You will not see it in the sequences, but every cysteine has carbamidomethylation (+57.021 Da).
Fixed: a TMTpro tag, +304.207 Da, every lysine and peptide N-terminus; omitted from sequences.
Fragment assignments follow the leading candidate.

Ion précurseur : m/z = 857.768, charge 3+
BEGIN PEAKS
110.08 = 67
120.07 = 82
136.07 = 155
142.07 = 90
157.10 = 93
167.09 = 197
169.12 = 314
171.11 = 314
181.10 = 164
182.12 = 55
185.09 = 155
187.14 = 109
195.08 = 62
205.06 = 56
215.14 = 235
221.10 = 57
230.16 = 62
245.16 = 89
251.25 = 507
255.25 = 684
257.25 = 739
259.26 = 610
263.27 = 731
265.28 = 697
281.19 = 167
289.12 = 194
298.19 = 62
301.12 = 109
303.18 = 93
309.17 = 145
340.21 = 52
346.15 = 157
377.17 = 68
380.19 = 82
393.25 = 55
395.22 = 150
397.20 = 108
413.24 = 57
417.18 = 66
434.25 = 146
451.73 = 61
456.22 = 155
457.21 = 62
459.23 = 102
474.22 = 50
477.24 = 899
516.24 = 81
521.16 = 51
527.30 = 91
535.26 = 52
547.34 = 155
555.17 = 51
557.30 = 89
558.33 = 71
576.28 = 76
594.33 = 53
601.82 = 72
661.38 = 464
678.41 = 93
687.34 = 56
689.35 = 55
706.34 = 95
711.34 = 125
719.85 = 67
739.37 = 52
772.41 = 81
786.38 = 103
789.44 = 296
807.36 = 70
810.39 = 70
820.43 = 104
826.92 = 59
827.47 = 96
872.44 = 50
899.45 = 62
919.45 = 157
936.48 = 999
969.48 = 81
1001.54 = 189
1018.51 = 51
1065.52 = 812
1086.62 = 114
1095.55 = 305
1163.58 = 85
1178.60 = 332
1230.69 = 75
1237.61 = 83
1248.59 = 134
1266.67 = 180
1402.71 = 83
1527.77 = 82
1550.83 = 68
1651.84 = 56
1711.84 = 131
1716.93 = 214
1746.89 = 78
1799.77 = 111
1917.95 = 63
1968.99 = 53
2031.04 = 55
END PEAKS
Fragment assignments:
215.14  y2-CH4SO
380.19  y3
413.24  y4-CH4SO
417.18  int APTM[+15.9949]
434.25  b1
459.23  y4-H2O
477.24  y4
547.34  b2
661.38  b3
706.34  y7
772.41  b4-NH3
789.44  b4
919.45  b5-NH3
936.48  b5
1065.52  b6
1178.60  b7
1651.84  b12
1746.89  b13-H2O
Leading candidate: EINQM[+15.9949]EISGDITLTSAAPTM[+15.9949]I (confidence 99%)
Mods: oxidation on M5 and oxidation on M20
Molecular formula: C102[13C]7H184N24[15N]2O40S2
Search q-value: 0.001
Neutral mass: 2570.282 Da

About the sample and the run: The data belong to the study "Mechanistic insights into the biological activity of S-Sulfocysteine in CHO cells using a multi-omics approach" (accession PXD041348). The sample is from Cricetulus griseus. Experimental condition: run type: fraction series; strain: CHO-K1 GS; material: cells; extract: tryptic peptides, high pH reversed-phase fraction; fraction: fraction 2. Proteins were subjected to digestion with trypsin. The spectra were recorded on timsTOF Pro.